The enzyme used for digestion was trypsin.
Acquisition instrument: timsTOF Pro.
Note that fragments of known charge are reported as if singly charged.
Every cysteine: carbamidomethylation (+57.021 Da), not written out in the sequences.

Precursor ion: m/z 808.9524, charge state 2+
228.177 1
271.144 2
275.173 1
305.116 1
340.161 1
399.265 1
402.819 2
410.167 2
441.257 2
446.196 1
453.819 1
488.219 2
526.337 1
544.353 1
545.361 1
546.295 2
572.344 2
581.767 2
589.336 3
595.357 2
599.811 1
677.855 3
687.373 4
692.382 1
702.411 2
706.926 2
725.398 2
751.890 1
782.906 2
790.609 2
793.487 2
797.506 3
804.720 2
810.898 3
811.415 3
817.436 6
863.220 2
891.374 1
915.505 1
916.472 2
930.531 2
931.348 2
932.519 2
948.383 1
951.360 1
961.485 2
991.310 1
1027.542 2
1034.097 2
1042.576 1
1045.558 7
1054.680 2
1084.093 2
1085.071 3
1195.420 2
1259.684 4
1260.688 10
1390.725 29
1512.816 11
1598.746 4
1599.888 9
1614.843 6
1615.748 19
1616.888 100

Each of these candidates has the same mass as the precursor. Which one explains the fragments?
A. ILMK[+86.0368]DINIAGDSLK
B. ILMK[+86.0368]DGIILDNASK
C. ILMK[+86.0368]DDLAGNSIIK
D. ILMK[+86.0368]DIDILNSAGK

Choice D (ILMK[+86.0368]DIDILNSAGK). Number of matched b and y ions: 7 for A, 7 for B, 7 for C and 10 for D.

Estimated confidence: 90%
Ions assigned:
- 1616.888: p
- 1390.725: y_12
- 1045.558: y_10
- 817.436: y_8
- 687.373: b_5
- 1259.684: y_11
- 589.336: y_6
- 572.344: b_4
- 702.411: y_7
- 930.531: y_9
- 1027.542: y_10-H2O
- 275.173: y_3
- 544.353: a_4